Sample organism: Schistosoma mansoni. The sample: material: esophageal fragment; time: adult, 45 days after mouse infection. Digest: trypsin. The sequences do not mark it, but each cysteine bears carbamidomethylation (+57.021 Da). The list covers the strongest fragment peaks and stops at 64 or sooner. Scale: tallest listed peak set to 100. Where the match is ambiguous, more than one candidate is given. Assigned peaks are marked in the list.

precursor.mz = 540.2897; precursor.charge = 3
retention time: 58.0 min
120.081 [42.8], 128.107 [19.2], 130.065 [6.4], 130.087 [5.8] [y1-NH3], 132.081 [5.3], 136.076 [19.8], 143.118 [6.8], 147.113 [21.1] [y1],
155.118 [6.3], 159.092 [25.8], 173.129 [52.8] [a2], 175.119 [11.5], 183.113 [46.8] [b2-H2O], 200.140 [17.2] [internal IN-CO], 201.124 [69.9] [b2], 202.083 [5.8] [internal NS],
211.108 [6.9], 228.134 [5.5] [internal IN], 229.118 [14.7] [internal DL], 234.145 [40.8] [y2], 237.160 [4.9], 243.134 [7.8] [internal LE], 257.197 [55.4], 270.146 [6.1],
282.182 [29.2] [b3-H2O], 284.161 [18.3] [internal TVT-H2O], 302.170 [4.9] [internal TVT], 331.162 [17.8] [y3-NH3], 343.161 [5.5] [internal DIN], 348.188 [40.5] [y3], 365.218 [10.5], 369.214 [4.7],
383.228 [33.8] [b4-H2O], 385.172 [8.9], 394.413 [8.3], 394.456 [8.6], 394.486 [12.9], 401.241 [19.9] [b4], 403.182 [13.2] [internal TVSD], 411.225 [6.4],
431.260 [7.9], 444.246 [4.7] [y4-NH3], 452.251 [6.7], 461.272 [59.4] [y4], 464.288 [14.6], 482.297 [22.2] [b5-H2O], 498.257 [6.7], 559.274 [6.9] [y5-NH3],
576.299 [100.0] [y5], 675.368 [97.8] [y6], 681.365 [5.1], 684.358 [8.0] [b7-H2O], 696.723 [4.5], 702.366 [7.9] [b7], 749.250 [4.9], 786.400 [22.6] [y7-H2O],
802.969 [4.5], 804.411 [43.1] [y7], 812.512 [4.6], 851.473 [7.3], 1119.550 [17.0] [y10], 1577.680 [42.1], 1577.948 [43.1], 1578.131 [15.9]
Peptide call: VTVTVSDLEVDINSK (0.99)
PTMs: none | Chemical formula: C69H119N17O27 | Mass error: +0.7 ppm | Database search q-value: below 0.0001 | Order not shown by the fragments: V1-T2, V3-T4, S6-D7